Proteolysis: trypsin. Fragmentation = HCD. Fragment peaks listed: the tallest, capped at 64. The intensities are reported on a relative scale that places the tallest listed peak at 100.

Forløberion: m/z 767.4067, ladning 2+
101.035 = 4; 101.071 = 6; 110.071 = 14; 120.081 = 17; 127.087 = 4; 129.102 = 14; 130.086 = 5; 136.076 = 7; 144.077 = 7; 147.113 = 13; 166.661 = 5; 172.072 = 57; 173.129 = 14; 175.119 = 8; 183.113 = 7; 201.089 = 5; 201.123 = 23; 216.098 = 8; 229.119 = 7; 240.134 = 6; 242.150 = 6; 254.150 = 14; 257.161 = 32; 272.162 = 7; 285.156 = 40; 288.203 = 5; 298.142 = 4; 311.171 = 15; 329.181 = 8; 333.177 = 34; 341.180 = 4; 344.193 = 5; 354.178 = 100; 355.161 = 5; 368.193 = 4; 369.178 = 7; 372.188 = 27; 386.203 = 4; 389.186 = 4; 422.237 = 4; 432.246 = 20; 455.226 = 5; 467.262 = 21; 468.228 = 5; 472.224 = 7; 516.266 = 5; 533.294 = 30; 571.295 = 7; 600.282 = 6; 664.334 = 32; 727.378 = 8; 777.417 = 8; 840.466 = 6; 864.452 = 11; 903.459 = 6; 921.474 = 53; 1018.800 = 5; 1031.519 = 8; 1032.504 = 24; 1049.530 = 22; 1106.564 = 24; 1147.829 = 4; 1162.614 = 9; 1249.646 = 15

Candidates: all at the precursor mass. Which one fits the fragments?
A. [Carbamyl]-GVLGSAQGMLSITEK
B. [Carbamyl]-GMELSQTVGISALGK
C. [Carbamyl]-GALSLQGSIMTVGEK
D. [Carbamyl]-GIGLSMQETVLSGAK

C

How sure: 99%
Assignments:
354.18: b4-H2O
172.07: b2
921.47: y9
285.16: b3
333.18: y3
257.16: a3
664.33: y6
533.29: y5
372.19: b4
1032.50: y10-NH3
201.12: internal LS
1049.53: y10
467.26: b5-H2O
432.25: y4
1249.65: y12
311.17: internal SLQ-H2O
129.10: y1-H2O
254.15: internal ALS-H2O
173.13: internal LS-CO
147.11: y1
864.45: y8
1162.61: y11
329.18: internal SLQ
1031.52: y10-H2O
777.42: y7
144.08: a2
272.16: internal ALS
183.11: internal LS-H2O
101.07: imm(Q)
242.15: internal LQ
903.46: y9-H2O
516.27: y5-NH3
344.19: a4
130.09: y1-NH3
101.04: b1
386.20: internal SLQG
389.19: internal GSIM